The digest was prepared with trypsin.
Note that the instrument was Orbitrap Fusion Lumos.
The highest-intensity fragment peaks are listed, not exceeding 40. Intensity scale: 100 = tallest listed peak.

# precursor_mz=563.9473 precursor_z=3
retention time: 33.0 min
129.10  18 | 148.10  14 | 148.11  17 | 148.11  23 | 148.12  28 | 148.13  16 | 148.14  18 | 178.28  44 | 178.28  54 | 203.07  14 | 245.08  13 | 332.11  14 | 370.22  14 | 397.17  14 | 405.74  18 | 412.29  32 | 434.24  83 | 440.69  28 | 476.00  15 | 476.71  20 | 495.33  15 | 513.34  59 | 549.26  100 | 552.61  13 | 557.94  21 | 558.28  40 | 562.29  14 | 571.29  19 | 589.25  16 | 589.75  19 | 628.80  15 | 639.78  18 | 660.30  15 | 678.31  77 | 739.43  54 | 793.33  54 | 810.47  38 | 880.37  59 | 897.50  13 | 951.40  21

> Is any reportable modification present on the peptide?
No reportable modification.

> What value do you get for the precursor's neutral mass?
Using (m/z − 1.00728) × 3, the mass is 1688.820 Da.

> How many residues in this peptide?
Peptide length = 16 residues.

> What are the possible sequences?
KLGITPEASDEDGTTR
Posterior probability: 99%
Competing matches: none in contention

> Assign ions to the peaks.
203.07 (int. SD), 245.08 (int. DE), 332.11 (int. SDE), 370.22 (b7^2+), 397.17 (y7^2+), 405.74 (b8^2+), 412.29 (b4), 434.24 (y4), 440.69 (y8^2+), 495.33 (b5-18), 513.34 (b5), 549.26 (y5), 557.94 (parent-18^3+), 558.28 (parent-18^3+ isotope), 562.29 (b11-18^2+), 571.29 (b11^2+), 589.25 (y11^2+), 589.75 (y11^2+ isotope), 628.80 (b12^2+), 639.78 (y12^2+), 660.30 (y6-18), 678.31 (y6), 739.43 (b7), 793.33 (y7), 810.47 (b8), 880.37 (y8), 897.50 (b9), 951.40 (y9)

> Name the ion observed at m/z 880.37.
The ion y8 accounts for m/z 880.37: the last 8 residues (SDEDGTTR), charge 1+.